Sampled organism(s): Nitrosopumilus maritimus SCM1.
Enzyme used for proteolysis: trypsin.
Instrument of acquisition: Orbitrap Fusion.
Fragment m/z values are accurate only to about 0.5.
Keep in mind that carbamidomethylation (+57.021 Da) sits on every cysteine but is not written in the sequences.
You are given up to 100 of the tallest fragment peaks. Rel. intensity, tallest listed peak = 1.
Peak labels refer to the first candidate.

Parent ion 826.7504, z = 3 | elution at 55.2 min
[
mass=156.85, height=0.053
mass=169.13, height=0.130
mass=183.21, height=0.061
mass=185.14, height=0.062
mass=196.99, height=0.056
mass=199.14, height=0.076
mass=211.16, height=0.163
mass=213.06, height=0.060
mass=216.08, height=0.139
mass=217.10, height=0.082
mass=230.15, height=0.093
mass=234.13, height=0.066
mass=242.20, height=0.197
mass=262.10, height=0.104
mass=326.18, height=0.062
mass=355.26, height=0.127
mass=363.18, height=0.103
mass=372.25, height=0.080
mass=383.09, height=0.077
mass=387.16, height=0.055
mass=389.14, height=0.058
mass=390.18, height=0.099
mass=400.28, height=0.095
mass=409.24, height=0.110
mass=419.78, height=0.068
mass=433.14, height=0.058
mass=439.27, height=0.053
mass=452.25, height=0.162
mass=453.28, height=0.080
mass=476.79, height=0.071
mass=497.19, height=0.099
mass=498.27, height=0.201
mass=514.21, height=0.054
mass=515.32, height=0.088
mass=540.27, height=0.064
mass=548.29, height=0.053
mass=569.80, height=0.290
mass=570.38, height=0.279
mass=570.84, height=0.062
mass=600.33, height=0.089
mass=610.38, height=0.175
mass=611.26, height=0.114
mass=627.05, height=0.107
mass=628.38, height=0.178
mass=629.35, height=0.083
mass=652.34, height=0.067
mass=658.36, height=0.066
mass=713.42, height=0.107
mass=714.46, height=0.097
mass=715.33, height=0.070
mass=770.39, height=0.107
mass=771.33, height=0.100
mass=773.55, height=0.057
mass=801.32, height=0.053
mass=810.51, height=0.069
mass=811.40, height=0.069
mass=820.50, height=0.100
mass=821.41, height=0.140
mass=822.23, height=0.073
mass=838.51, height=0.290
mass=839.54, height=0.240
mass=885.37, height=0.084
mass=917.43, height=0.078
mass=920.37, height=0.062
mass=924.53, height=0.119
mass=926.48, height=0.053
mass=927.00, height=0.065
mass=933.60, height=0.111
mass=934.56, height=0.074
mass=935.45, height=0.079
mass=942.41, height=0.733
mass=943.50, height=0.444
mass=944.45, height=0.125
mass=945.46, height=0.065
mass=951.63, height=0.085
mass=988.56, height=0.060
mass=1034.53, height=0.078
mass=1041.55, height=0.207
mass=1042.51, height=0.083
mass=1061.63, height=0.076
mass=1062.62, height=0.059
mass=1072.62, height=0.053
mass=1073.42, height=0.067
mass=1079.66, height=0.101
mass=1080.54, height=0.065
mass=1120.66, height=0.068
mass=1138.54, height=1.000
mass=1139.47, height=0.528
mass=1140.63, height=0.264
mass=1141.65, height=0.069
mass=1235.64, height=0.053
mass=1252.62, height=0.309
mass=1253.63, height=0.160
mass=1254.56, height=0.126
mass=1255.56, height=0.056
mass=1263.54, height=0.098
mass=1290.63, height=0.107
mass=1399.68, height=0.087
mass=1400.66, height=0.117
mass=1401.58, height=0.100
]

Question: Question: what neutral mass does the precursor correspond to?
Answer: The neutral mass is 2477.229 Da, from (m/z − 1.00728) × 3.

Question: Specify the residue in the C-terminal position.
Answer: R (arginine).

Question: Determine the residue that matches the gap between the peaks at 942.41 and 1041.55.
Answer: gap=99.14; residue=valine (V); residue mass=99.07

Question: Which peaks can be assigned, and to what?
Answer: 409.24 [y3 +SFR], 770.39 [y6 +TME], 885.37 [y7 +D], 942.41 [y8 +G], 1041.55 [y9 +V], 1138.54 [y10 +P], 569.80 [y10++], 1252.62 [y11 +N], 627.05 [y11++], 1399.68 [y12 +F], 230.15 [b2 +QT], 400.28 [b4 +GI], 515.32 [b5 +D], 628.38 [b6 +L], 838.51 [b8 +PI], 951.63 [b9 +I], 1079.66 [b10 +Q], 652.34 [y5-NH3], 213.06 [b2-NH3], 497.19 [b5-H2O], 498.27 [b5-NH3], 610.38 [b6-H2O], 820.50 [b8-H2O], 933.60 [b9-H2O], 1061.63 [b10-H2O], 372.25 [a4], 600.33 [a6], 810.51 [a8], 629.35 [b6 M+1], 943.50 [y8 M+1], 1042.51 [y9 M+1], 1080.54 [b10 M+1], 1139.47 [y10 M+1], 1253.63 [y11 M+1]

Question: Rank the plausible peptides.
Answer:
#1 QTGIDLPIIQFNPVGDTMESFR [firm, 99%]

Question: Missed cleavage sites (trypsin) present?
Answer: The peptide contains none.